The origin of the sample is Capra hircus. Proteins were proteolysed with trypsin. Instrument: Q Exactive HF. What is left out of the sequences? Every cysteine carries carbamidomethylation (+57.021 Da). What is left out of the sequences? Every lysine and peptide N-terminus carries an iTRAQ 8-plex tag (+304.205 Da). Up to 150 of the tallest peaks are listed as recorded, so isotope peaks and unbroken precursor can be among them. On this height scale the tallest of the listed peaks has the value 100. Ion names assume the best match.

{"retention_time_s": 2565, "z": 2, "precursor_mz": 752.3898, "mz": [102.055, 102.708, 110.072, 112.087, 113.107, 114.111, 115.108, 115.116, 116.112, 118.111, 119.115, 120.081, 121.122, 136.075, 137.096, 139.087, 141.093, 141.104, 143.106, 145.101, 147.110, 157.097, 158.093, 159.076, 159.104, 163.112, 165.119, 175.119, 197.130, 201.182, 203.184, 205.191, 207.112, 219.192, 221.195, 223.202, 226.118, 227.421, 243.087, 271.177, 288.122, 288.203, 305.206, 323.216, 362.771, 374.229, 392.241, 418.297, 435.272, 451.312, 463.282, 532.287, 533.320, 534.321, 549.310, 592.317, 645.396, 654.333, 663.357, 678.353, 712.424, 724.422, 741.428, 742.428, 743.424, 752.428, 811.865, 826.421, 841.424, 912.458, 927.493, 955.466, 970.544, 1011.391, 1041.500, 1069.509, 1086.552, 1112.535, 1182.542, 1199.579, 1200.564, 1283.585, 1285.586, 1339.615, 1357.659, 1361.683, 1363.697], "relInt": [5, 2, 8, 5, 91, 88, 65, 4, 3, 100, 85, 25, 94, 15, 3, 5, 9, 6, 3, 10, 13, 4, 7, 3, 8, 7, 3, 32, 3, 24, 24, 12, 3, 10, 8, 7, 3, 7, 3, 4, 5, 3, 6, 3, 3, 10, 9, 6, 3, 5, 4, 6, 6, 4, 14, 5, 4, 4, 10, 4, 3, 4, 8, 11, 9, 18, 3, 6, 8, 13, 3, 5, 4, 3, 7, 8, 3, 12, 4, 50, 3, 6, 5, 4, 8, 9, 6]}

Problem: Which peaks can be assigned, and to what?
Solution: 175.119: y1, 288.203: y2, 435.272: y3, 549.310: y4, 678.353: y5, 841.424: y6, 912.458: y7, 1041.500: y8, 1112.535: y9, 392.241: b1, 463.282: b2, 592.317: b3, 663.357: b4, 826.421: b5, 955.466: b6, 1069.509: b7, 158.093: y1-NH3, 271.177: y2-NH3, 532.287: y4-NH3, 102.055: imm(E), 112.087: imm(R-NH3), 136.075: imm(Y), 113.107: reporter ion, 114.111: reporter ion, 115.108: reporter ion, 115.116: reporter ion, 116.112: reporter ion, 118.111: reporter ion, 119.115: reporter ion, 121.122: reporter ion

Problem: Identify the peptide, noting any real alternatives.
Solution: SAEAYENFLR, very strong

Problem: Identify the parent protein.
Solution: Paired amphipathic helix protein Sin3a (A0A8C2R4D6), residues 477 to 486; number of other genes with the same peptide: 1.

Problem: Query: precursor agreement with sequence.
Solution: Theoretical m/z = 752.3909, thus error = -1.4 ppm.

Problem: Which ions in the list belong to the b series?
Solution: b1, b2, b3, b4, b5, b6 and b7.

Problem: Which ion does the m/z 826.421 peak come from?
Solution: At m/z 826.421: b5, corresponding to the first 5 residues (SAEAY), charge 1+.